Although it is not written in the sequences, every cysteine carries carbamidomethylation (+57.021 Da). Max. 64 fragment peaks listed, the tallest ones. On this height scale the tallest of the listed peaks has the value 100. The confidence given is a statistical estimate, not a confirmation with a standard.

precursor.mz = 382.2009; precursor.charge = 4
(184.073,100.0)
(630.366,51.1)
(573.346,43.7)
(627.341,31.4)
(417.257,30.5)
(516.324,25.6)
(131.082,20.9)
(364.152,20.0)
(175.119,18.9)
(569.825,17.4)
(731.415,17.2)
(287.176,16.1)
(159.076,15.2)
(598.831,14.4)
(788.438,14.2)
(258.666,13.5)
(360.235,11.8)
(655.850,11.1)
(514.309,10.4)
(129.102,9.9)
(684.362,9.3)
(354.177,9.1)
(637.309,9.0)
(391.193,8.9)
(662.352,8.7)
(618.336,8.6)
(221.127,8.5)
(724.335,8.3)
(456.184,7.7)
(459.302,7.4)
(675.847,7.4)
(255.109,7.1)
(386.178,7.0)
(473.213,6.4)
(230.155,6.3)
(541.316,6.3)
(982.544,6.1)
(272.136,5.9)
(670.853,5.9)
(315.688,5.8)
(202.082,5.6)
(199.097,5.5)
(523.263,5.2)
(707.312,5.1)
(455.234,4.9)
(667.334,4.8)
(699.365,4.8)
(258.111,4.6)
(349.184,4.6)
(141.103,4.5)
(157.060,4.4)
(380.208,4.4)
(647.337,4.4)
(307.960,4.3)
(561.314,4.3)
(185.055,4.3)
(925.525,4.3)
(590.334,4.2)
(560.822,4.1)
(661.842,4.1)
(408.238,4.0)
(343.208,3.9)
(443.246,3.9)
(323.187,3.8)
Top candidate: ASNDRPPGTGGVK(gg)R (99%)
Modified residues: a diglycine remnant of ubiquitin on K13
Calculated monoisotopic mass: 1524.7757 Da
Error: -0.8 ppm
Bond coverage: 12 of 13
Neutral mass: 1524.774 Da
Order not fixed by the main ion series: A1-S2
Peak identities: a2 = 131.082, b2 = 159.076, y1 = 175.119, int(SN-H2O) = 184.073, int(SN) = 202.082, b3-H2O = 255.109, y3++ = 258.666, int(DR) = 272.136, y4++ = 287.176, y5++ = 315.688, int(NDR) = 386.178, int(RPPG) = 408.238, y2 = 417.257, y8++ = 443.246, y3 = 516.324, y10-H2O++ = 560.822, y10-NH3++ = 561.314, y10++ = 569.825, y4 = 573.346, y11-H2O++ = 618.336, y11++ = 627.341, y5 = 630.366, b13-H2O++ = 667.334, y12-NH3++ = 675.847, y12++ = 684.362, y6 = 731.415, y7 = 788.438, y9 = 982.544

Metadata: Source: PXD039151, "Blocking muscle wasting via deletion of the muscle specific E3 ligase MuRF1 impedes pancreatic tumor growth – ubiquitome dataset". The sample was sourced from Mus musculus. Conditions of this sample: material: tibialis anterior muscle (pooled); extract: diGly (K-ε-GG) ubiquitin remnant peptide enrichment. Proteolysis was carried out with trypsin. The mass spectrometer used was Orbitrap Fusion Lumos, with HCD as the fragmentation method.